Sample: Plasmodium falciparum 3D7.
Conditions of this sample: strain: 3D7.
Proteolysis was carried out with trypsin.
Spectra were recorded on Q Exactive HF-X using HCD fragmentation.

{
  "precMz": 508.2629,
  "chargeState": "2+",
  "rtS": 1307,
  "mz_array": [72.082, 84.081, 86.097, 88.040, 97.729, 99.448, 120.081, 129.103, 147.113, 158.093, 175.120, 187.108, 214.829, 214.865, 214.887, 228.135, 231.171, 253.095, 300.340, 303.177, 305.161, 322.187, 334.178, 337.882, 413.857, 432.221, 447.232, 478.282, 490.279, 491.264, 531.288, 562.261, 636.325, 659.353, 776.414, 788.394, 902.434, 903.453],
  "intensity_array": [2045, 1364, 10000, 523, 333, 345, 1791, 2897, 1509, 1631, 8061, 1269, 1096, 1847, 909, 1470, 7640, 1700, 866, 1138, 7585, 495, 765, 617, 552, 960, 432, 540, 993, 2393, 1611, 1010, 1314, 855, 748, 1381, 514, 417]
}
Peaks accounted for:
86.097	imm(L/I)
175.120	y1+
72.082	imm(V)
158.093	y1-NH3+
531.288	y4+
228.135	b2+
788.394	y6+
303.177	y2+
432.221	y3+
659.353	y5+
902.434	y7+
Peptide call: LNEQVEQR
Reliability: 99%
Mods: none | Monoisotopic mass: 1014.5094 Da | Error: +1.8 ppm | Explained intensity: 41% | Bond coverage: 7 of 7 | Taxon: Plasmodium falciparum | Measured neutral mass: 1014.511 Da